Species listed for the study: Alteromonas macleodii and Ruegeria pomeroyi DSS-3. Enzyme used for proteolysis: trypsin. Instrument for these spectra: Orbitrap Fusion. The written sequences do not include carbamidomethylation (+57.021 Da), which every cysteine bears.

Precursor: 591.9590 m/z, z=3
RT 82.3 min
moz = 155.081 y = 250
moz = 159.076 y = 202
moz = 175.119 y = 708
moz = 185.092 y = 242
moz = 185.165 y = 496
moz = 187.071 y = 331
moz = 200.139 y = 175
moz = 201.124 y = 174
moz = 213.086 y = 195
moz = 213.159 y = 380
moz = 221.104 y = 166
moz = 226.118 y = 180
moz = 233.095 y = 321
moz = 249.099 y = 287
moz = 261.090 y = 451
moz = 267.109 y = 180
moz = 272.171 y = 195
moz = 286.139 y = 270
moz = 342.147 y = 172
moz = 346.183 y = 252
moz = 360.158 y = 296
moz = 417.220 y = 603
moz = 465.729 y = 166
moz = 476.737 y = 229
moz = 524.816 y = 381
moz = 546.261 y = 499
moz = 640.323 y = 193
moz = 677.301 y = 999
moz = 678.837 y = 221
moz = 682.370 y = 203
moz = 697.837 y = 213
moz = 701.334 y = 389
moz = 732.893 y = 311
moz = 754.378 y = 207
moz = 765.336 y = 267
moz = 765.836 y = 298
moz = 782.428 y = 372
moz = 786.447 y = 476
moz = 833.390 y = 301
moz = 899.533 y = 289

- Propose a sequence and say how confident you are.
  EMVIVTGGGPGVMEAGNR
Estimated confidence: almost certain, 99%

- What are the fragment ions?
  677.301 [y6], 175.119 [y1], 417.220 [y4], 546.261 [y5], 261.090 [b2], 233.095 [a2], 833.390 [y8], 360.158 [b3], 346.183 [y3], 342.147 [b3-H2O], 465.729 [y9^2+]

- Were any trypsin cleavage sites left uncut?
  Missed cleavages: none.

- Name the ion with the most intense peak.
  m/z 677.301, ion y6, the last 6 residues (MEAGNR), charge 1+.

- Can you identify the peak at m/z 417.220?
  The signal at m/z 417.220 is annotated y4: the last 4 residues (AGNR), charge 1+.

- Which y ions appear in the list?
  y1, y3, y4, y5, y6, y8 and y9.